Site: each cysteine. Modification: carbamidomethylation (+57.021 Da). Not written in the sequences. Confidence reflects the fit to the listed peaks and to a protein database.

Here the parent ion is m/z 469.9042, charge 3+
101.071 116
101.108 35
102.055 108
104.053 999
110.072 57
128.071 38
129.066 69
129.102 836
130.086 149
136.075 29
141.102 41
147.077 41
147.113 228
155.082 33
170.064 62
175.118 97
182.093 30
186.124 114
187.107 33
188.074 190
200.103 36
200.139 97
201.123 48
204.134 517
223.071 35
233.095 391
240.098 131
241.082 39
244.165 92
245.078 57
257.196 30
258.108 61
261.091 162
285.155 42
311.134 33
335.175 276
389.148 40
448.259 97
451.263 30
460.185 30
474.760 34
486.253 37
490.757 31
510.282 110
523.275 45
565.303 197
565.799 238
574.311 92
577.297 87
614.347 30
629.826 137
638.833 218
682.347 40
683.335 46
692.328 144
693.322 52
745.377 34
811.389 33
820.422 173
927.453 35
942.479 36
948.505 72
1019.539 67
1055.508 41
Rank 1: MEQAKKDEIMGK
Chance of being right: 99%
Chemical formula: C58H102N16O20S2
Calculated monoisotopic mass: 1406.6898 Da
Precursor mass error: +0.7 ppm
Share of listed intensity explained: 80%
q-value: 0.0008
Protein's organism: Pseudoramibacter alactolyticus
Peak assignments:
immonium Q	101.071
immonium K	101.108
immonium E	102.055
immonium M	104.053
y1-H2O	129.102
y1-NH3	130.086
y1	147.113
y2-H2O	186.124
y2-NH3	187.107
int QA	200.103
int AK	200.139
y2	204.134
a2	233.095
int EQ-H2O	240.098
int DE	245.078
int KK	257.196
int EQ	258.108
b2	261.091
y3	335.175
b3	389.148
y4	448.259
b4	460.185
y8^2+	474.760
int KDEI	486.253
y9^2+	510.282
y10-H2O^2+	565.303
y10-NH3^2+	565.799
y10^2+	574.311
y5	577.297
y11-H2O^2+	629.826
y11^2+	638.833
y6	692.328
y7	820.422
b9-H2O	1055.508

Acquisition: Species listed for the study: Anaerostipes caccae and Pseudoramibacter alactolyticus. Experimental condition: material: cells; time: mid-exponential phase. Digest: trypsin. Instrument: Q Exactive (fragmentation by HCD).